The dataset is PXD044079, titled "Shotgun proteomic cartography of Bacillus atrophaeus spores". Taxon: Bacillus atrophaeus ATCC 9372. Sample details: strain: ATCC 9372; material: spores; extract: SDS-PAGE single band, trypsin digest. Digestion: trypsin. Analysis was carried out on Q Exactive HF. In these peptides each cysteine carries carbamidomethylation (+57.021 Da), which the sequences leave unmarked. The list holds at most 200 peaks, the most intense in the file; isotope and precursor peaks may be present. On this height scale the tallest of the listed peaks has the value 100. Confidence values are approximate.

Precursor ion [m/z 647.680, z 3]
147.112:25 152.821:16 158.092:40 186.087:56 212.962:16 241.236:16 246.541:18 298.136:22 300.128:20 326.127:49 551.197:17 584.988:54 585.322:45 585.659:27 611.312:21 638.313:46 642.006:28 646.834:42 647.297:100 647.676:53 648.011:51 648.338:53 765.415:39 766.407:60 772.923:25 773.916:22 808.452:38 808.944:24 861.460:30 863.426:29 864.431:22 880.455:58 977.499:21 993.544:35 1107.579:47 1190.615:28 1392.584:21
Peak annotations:
y1	147.112
y8	861.460
y12	1190.615
y16(2+)	772.923
y17(2+)	808.452
y18(3+)	584.988
b3	326.127
b7	638.313
b14-17(2+)	611.312
a3	298.136
precursor-17(3+)	642.006
precursor(3+)	647.676
y18(3+) M+1	585.322
y18(3+) M+2	585.659
precursor(3+) M+1	648.011
Peptide call: MGHAGAIISGGKGTADEKIK (prob. 90%)
Calculated monoisotopic mass: 1940.0149 Da; Intensity explained: 41%; Cleavages seen: 7 of 19; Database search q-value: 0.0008; Protein match: Succinate--CoA ligase [ADP-forming] subunit alpha (sucD, A0ABM5LWL2); Position in protein: 245-264; Protein's organism: Bacillus atrophaeus; Precursor neutral mass: 1940.018 Da